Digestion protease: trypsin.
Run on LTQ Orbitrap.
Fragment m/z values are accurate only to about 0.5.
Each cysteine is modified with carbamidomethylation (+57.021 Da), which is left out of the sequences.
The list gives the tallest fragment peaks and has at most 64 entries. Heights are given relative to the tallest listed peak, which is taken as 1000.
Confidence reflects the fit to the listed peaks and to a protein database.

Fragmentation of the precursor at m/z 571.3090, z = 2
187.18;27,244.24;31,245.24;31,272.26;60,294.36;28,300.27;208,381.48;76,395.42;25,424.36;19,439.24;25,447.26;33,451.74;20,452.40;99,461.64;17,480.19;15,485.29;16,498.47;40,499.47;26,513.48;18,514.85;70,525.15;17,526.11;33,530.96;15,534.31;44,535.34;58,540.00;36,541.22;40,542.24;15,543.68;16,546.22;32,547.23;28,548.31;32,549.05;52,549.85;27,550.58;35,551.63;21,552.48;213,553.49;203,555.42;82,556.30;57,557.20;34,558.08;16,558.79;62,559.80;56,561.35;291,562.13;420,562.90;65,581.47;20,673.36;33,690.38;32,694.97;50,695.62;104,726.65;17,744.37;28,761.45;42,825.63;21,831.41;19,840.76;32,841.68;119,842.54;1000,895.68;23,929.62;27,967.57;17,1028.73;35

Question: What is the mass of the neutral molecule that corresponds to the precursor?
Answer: M = (m/z − 1.00728) × 2 = 1140.603 Da.

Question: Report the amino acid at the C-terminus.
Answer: Arginine (R).

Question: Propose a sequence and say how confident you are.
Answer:
* IWFNEASLR[+6.0201] (secure, 99%)

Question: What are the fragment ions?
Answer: {"a2": 272.26, "y2": 294.36, "b2": 300.27, "y3": 381.48, "b3": 447.26, "y4": 452.40, "y8²⁺": 514.85, "b4": 561.35, "precursor-H2O²⁺": 562.13, "y5": 581.47, "b5-NH3": 673.36, "b5": 690.38, "y6": 695.62, "b6-NH3": 744.37, "b6": 761.45, "b7-NH3": 831.41, "y7": 842.54, "y8": 1028.73}

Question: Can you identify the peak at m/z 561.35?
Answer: That's b4 at m/z 561.35, in other words the first 4 residues (IWFN), charge 1+.

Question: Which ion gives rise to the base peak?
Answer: m/z 842.54 represents y7, namely the last 7 residues (FNEASLR), charge 1+.

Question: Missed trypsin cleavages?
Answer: Missed sites: 0.